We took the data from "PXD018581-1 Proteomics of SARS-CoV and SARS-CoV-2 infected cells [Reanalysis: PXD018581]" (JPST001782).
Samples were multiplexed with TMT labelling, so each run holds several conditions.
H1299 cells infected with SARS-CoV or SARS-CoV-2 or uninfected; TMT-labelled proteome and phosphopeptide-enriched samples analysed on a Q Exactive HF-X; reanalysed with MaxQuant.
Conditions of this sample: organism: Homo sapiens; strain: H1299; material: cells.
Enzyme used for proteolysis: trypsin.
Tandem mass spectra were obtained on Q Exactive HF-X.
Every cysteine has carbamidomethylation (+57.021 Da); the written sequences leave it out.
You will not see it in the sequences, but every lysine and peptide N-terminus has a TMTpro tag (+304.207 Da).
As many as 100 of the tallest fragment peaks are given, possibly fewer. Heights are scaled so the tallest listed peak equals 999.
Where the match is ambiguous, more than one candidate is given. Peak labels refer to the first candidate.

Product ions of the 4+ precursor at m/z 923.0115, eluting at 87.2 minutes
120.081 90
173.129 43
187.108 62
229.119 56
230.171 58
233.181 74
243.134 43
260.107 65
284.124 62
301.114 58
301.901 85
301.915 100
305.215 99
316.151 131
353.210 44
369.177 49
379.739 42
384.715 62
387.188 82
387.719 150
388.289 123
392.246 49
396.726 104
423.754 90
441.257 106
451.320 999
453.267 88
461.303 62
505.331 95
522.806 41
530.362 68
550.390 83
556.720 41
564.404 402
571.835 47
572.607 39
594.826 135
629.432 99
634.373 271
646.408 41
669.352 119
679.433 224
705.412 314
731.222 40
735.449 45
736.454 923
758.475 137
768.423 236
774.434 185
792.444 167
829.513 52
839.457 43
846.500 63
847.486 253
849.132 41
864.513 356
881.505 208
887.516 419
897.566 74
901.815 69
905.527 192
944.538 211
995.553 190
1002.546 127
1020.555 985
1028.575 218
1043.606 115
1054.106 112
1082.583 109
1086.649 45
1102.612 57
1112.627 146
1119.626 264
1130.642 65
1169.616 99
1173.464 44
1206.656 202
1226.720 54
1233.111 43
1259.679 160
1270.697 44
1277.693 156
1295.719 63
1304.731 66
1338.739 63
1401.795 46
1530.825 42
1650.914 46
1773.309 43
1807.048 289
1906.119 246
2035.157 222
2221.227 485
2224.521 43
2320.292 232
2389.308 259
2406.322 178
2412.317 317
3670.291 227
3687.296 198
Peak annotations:
y1 451.320
y2 564.404
y3 679.433
y4 736.454
y5 864.513
y6 995.553
y7 1082.583
y8 1169.616
y17 2412.317
b1 392.246
b2 505.331
b3 634.373
b4 705.412
b5 792.444
b6 905.527
b7 1020.555
b8 1119.626
b9 1206.656
b10 1277.693
b12 1807.048
b13 1906.119
b14 2035.157
b16 2221.227
b17 2320.292
y5-H2O 846.500
y5-NH3 847.486
y5-H2O++ 423.754
b5-H2O 774.434
b6-H2O 887.516
b7-H2O 1002.546
b10-H2O 1259.679
b16-NH3++ 1102.612
b18-H2O 2389.308
b20-NH3++ 1295.719
b21-H2O++ 1338.739
internal-VS 187.108
internal-LD 229.119
internal-IE 243.134
internal-MQ 260.107
internal-QGD 301.114
internal-SLD 316.151
internal-ASLD 387.188
internal-PK 530.362
internal-PKV 629.432
internal-PKVE 758.475
internal-PKVEA 829.513
internal-PKVEAD 944.538
cleaved tag 305.215
Proposed sequence: SIEASLDVSAPKVEADVSLSSMQGDLK
Probability correct: 0.99
Formula: C141[13C]21H273N33[15N]6O54S | Monoisotopic mass: 3688.0062 Da | Error: +2.9 ppm | Backbone bonds with an ion: 23 of 26 | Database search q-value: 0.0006 | Measured neutral mass: 3688.017 Da